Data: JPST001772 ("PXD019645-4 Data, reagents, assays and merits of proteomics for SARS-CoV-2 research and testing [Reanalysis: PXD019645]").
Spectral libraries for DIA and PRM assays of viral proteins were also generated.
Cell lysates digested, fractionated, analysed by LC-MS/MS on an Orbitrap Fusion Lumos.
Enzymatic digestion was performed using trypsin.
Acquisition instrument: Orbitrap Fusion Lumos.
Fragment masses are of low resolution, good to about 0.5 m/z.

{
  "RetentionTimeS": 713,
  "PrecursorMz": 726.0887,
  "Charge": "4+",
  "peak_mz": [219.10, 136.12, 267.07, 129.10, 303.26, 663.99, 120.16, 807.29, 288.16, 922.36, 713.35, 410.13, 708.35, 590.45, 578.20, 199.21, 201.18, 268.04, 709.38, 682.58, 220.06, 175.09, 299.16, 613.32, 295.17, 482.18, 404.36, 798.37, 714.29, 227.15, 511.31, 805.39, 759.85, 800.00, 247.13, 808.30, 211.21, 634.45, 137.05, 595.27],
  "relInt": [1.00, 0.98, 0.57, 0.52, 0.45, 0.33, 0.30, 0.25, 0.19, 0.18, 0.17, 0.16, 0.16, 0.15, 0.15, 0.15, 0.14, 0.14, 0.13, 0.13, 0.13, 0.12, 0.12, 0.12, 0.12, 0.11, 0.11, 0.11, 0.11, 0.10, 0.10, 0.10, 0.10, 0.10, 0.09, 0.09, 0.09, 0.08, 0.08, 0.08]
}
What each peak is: 175.09 y1 +R; 303.26 y2 +K; 578.20 y4 +C[Carbamidomethyl]D; 807.29 y6 +ND; 404.36 y6^2+; 922.36 y7 +D; 511.31 y8^2+ +V; 590.45 y10^2+ +SA; 663.99 y11^2+ +F; 713.35 y12^2+ +V; 798.37 y14^2+ +GL; 295.17 b2 +YM; 410.13 b3 +D; 682.58 b13^2+; 267.07 a2; 120.16 imm F; 136.12 imm Y; 808.30 y6 isotope
Best match: YMDLKPLGC[Carbamidomethyl]GGNGLVFSAVDNDC[Carbamidomethyl]DKR
P(correct): 99%
Modified residues: carbamidomethylation on C9 and carbamidomethylation on C23; Calculated monoisotopic mass: 2900.3255 Da; Precursor mass error: +0.1 ppm; Matched intensity: 54%; Bonds covered: 13 of 25; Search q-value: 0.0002; Measured neutral mass: 2900.326 Da; Stretches of unproven order: Y1-M2, L4-N12, S17-A18, N21-D22, C23-D24